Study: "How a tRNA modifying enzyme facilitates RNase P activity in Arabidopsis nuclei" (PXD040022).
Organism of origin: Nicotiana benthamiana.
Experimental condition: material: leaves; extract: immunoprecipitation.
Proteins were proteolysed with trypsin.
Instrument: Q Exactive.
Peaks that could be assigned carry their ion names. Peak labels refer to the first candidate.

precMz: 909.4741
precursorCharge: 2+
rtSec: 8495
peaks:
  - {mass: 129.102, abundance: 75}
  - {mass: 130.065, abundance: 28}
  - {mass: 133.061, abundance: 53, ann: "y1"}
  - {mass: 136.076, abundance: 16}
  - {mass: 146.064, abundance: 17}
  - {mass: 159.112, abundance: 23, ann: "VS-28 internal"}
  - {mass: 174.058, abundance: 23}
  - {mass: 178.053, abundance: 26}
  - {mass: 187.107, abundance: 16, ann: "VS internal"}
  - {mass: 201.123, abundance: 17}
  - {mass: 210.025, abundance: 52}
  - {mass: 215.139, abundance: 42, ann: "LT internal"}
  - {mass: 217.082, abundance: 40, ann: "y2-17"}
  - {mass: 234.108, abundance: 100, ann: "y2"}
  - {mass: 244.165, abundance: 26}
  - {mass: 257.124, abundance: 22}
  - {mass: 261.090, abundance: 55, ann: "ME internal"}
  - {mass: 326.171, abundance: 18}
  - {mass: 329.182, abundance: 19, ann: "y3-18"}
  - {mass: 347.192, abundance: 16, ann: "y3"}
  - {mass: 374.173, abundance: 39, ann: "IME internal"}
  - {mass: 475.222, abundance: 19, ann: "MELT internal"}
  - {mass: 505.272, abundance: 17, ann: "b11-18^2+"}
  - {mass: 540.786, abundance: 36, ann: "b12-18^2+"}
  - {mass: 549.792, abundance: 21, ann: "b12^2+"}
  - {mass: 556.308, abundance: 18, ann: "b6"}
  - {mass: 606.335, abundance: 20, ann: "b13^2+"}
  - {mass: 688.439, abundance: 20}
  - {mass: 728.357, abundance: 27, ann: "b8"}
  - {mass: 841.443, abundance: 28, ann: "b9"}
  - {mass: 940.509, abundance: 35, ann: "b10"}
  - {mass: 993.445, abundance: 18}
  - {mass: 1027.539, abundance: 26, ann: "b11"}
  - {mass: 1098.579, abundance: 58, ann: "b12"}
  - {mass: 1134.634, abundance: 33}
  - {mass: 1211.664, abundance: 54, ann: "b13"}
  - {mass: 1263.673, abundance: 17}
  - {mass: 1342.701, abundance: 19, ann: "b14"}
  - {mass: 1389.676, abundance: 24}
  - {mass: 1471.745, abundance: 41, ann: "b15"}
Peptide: ALKGADGDIVSAIMELTN (0.90)
PTMs: none | Elemental formula: C77H132N20O28S | Calculated monoisotopic mass: 1816.9241 Da | Precursor mass error: +5.3 ppm | Share of listed intensity explained: 65% | Bonds covered: 11 of 17 | Observed mass: 1816.934 Da | Stretches of unproven order: A1-D6, G7-D8
Probable second peptide in the scan: AANVTVEPYWPLLFAK/2 at m/z 909.99, with 257.124 [b3] | 688.439 [y6] | 1134.634 [y9] | 1263.673 [y10]